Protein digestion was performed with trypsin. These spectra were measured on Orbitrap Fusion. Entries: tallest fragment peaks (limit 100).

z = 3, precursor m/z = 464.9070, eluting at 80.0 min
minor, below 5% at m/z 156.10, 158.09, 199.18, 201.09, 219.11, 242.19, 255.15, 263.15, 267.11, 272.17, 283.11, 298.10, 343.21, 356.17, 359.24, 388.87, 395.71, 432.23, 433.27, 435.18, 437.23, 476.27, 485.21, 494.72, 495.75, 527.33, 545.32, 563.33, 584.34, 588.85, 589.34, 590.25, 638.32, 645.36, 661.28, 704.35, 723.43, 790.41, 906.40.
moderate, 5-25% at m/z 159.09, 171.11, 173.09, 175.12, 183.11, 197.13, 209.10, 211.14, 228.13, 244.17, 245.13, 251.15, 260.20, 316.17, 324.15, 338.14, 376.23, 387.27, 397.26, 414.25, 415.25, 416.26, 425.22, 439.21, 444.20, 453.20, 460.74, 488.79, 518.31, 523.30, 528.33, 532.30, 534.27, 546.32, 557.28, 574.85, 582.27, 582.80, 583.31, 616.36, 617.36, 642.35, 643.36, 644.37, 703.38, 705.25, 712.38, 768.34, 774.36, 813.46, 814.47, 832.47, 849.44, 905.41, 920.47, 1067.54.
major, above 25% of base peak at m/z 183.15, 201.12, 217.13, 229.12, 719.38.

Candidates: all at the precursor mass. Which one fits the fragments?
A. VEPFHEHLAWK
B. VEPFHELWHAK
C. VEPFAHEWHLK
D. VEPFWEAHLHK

Chosen: C (VEPFAHEWHLK).

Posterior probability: 99%
Ion assignments:
mz,ion
201.12,a(2)
229.12,b(2)
582.80,y(9)^2
260.20,y(2)
534.27,y(8)^2
425.22,y(6)^2
920.47,y(7)
712.38,y(5)
397.26,y(3)
849.44,y(6)
460.74,y(7)^2
316.17,internal PFA
582.27,internal PFAHE
1067.54,y(8)
159.09,immonium W
768.34,internal PFAHEW
338.14,internal AHE
356.17,internal FAH
590.25,internal HEWH
638.32,y(10)-H2O^2
388.87,y(9)^3
437.23,internal WHL
242.19,y(2)-H2O
485.21,internal FAHE